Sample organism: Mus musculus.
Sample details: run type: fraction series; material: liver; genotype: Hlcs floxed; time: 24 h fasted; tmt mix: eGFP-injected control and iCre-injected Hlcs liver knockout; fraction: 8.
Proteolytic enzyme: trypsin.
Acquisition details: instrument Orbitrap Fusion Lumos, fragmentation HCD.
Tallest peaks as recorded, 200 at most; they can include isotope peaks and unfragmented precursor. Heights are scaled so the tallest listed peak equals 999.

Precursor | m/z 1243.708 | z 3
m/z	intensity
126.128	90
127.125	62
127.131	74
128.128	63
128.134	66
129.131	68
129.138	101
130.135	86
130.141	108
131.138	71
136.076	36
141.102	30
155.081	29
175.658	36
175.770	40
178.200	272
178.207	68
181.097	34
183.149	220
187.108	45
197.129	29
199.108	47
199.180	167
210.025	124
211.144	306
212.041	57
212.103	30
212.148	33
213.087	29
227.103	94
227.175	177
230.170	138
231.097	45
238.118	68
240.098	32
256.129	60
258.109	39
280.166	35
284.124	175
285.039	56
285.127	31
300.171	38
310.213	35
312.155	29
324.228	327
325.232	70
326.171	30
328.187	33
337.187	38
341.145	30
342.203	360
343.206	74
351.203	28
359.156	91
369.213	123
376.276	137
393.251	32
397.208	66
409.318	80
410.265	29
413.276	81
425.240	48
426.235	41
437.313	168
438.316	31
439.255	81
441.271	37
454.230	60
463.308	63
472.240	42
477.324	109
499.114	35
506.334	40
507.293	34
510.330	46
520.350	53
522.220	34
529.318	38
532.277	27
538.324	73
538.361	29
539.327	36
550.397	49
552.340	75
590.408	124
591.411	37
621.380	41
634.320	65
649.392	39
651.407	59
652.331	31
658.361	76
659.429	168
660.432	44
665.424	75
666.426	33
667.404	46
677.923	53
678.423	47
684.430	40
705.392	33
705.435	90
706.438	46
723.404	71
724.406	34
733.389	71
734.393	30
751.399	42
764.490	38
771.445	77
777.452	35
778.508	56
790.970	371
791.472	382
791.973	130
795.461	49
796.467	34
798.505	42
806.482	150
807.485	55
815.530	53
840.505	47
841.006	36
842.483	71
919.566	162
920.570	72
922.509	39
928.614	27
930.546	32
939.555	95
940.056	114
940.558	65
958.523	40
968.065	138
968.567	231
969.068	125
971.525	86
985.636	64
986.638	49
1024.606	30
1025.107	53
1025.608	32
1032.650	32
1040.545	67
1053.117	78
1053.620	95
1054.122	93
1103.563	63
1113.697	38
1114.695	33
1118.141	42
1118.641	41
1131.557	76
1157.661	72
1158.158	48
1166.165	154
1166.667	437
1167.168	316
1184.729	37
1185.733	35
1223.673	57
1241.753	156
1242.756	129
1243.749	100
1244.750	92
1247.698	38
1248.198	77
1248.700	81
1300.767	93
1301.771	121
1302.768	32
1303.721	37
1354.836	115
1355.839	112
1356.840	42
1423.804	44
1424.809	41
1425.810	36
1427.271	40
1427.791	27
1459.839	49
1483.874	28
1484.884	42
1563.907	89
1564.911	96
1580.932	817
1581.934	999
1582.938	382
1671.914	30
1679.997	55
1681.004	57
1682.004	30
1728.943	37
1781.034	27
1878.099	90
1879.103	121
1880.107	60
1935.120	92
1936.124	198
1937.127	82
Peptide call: LLDVPILLTEQYPEGLGPTVPELGAQGIRPVSK[+229.1629] - high, 99%
Explained intensity: 65%
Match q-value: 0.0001
Source protein: Isochorismatase domain-containing protein 2A (Isoc2a, P85094)
Organism: Mus musculus
Labelled peaks: 126.128 [tag reporter]; 127.125 [tag reporter]; 127.131 [tag reporter]; 128.128 [tag reporter]; 128.134 [tag reporter]; 129.131 [tag reporter]; 129.138 [tag reporter]; 130.135 [tag reporter]; 130.141 [tag reporter]; 131.138 [tag reporter]; 136.076 [immonium Y]; 199.180 [a2]; 227.175 [b2]; 230.170 [intact tag]; 238.118 [int. GPT-H2O]; 256.129 [int. GPT]; 284.124 [int. PEG]; 285.127 [int. PEG iso1]; 310.213 [int. VPI]; 312.155 [int. DVP]; 324.228 [int. PIL]; 325.232 [int. PIL iso1]; 326.171 [int. VPE]; 328.187 [int. LDV]; 341.145 [int. TEQ-H2O]; 342.203 [b3]; 343.206 [b3 iso1]; 359.156 [int. TEQ]; 369.213 [int. LGPT]; 376.276 [y1]; 397.208 [int. PEGL]; 413.276 [a4]; 425.240 [int. LDVP]; 437.313 [int. PILL]; 438.316 [int. PILL iso1]; 439.255 [int. VPEL]; 441.271 [b4]; 454.230 [int. PEGLG]; 463.308 [y2]; 472.240 [int. LTEQ]; 510.330 [a5]; 522.220 [int. TEQY]; 538.324 [b5]; 538.361 [int. PILLT]; 539.327 [b5 iso1]; 621.380 [y10(2+)]; 651.407 [b6]; 659.429 [y4]; 660.432 [y4 iso1]; 667.404 [int. PILLTE]; 677.923 [y11(2+)]; 678.423 [y11(2+) iso1]; 764.490 [b7]; 790.970 [y13(2+)]; 791.472 [y13(2+) iso1]; 791.973 [y13(2+) iso2]; 798.505 [y5-NH3]; 815.530 [y5]; 840.505 [y14(2+)]; 841.006 [y14(2+) iso1]; 928.614 [y6]; 930.546 [y16-H2O(2+)]; 939.555 [y16(2+)]; 940.056 [y16(2+) iso1]; 940.558 [y16(2+) iso2]; 968.065 [y17(2+)]; 968.567 [y17(2+) iso1]; 969.068 [y17(2+) iso2]; 985.636 [y7]; 986.638 [y7 iso1]; 1024.606 [y18(2+)]; 1025.107 [y18(2+) iso1]; 1025.608 [y18(2+) iso2]; 1053.117 [y19(2+)]; 1053.620 [y19(2+) iso1]; 1054.122 [y19(2+) iso2]; 1113.697 [y8]; 1114.695 [y8 iso1]; 1157.661 [y21-NH3(2+)]; 1158.158 [y21-NH3(2+) iso1]; 1166.165 [y21(2+)]; 1184.729 [y9]; 1185.733 [y9 iso1]; 1241.753 [y10]; 1242.756 [y10 iso1]; 1243.749 [y10 iso2]; 1244.750 [y10 iso3]; 1247.698 [y22(2+)]; 1248.198 [y22(2+) iso1]; 1248.700 [y22(2+) iso2]; 1354.836 [y11]; 1355.839 [y11 iso1]; 1356.840 [y11 iso2]; 1483.874 [y12]; 1484.884 [y12 iso1]; 1563.907 [y13-NH3]; 1564.911 [y13-NH3 iso1]; 1580.932 [y13]; 1581.934 [y13 iso1]; 1582.938 [y13 iso2]; 1679.997 [y14]; 1681.004 [y14 iso1]; 1682.004 [y14 iso2]; 1781.034 [y15]; 1878.099 [y16]; 1879.103 [y16 iso1]; 1880.107 [y16 iso2]; 1935.120 [y17]; 1936.124 [y17 iso1]; 1937.127 [y17 iso2]